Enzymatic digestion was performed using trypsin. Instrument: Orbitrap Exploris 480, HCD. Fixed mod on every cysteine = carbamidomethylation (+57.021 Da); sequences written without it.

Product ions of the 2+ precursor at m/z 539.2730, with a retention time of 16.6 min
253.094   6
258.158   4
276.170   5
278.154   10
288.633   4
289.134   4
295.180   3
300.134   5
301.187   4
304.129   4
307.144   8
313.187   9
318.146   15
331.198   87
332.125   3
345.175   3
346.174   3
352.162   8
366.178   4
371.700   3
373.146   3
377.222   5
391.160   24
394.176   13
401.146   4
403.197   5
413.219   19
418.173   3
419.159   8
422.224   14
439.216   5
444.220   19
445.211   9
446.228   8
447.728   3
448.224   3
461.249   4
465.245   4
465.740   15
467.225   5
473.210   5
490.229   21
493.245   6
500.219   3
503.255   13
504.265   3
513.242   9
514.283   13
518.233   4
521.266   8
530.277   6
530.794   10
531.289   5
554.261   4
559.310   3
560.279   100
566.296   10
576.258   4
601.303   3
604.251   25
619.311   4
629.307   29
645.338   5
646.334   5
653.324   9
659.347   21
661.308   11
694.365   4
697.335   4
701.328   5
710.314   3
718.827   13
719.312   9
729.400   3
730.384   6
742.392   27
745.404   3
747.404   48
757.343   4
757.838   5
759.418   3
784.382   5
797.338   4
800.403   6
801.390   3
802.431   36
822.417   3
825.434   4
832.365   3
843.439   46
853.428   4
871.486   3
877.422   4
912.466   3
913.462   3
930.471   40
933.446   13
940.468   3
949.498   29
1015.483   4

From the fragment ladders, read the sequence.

Converting the precursor at m/z 539.2730 (2+) to neutral mass gives 1076.531 Da.

Series: y; read from: C-terminus; start: water plus a proton (19.018):
y2 278.154: +259.136 = possibly K + M (order not shown)
y3 377.222: +99.068 = V
y4 514.283: +137.061 = H
y5 629.307: +115.024 = D
y6 742.392: +113.085 = L/I
y7 843.439: +101.047 = T
y8 930.471: +87.032 = S
Delta mass, final y ion to intact peptide (MH+): 147.07 = F

Sequence with mass gaps: FSTLDHV[259.136 Da]. L = Leu or Ile.

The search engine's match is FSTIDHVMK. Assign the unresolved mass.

The gap of 259.136 is MK, calculated 259.135.
Calculated mass 1076.532 Da; observed 1076.531 Da.

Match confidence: 0.99
Fragment matches:
- 278.15: y2
- 377.22: y3
- 514.28: y4
- 629.31: y5
- 742.39: y6
- 371.70: y6(2+)
- 843.44: y7
- 422.22: y7(2+)
- 930.47: y8
- 465.74: y8(2+)
- 701.33: b6
- 825.43: y7-18
- 413.22: y7-18(2+)
- 912.47: y8-18
- 318.15: b3-18
- 352.16: internal DHV
- 366.18: internal IDH
- 465.25: internal IDHV
- 467.23: internal TIDH
Likely also present: KFGSVLDPSK/2 at m/z 539.30, with b2 276.17, y3 331.20, y4 446.23, y5 559.31, b7 747.40, y8 802.43, y9 949.50